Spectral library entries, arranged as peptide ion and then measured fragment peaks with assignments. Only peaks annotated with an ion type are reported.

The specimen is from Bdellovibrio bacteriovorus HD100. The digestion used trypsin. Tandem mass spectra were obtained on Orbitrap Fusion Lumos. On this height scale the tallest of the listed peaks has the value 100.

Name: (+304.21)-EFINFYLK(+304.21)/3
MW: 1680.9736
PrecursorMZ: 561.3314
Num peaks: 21
120.080 53 F immonium
136.075 41 Y immonium
228.134 4 internal IN
283.144 6 internal FY-28
305.215 6 cleaved tag
311.140 2 internal FY
425.182 3 internal NFY
434.256 28 b1
434.291 4 y1-17
451.319 87 y1
553.330 9 a2
564.402 83 y2
581.323 80 b2
666.410 6 a3
694.407 46 b3
727.466 23 y3
780.456 9 a4
808.449 100 b4
927.518 10 a5
955.518 28 b5
1118.577 2 b6
Confidence in the match: 99%

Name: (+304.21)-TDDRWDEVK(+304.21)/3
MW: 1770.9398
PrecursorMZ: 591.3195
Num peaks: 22
305.214 16 cleaved tag
396.711 13 b4(2+)
406.261 9 b1
451.320 63 y1
458.215 7 internal DRW
521.288 64 b2
547.265 51 b6(2+)
550.387 27 y2
568.823 37 y6(2+)
611.786 22 b7(2+)
626.336 100 y7(2+)
636.317 21 b3
661.321 5 b8(2+)
661.420 8 y3-18
679.429 32 y3
775.390 24 b4-17
794.458 9 y4
980.535 10 y5
1076.490 8 b6-17
1093.526 8 b6
1205.549 7 b7-17
1222.566 5 b7
Confidence in the match: 99%

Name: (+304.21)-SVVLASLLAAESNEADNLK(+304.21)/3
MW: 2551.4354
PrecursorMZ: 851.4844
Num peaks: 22
298.210 7 internal LLA
331.125 8 internal ESN
451.318 100 y1
564.402 31 y2
590.381 68 b3
678.446 21 y3
703.465 59 b4
774.502 35 b5
793.474 38 y4
843.523 80 b6-18
845.472 11 precursor-18(3+)
861.536 49 b6
864.505 34 y5
956.610 32 b7-18
974.611 32 b7
1087.704 26 b8
1107.594 9 y7
1158.743 16 b9
1194.628 12 y8
1323.665 11 y9
1394.692 9 y10
1465.745 12 y11
Confidence in the match: 99%

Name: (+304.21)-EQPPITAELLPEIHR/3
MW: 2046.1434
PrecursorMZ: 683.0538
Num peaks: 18
173.092 6 internal TA
175.119 31 y1
302.136 6 internal TAE
308.197 4 internal PPI
326.183 6 y5(2+)
434.257 15 b1
562.315 100 b2
634.333 4 y5-17
651.357 58 y5
659.366 6 b3
764.441 17 y6
869.504 14 b5
877.526 14 y7
970.552 3 b6
1006.568 11 y8
1077.608 8 y9
1170.639 6 b8
1178.658 12 y10
Confidence in the match: 99%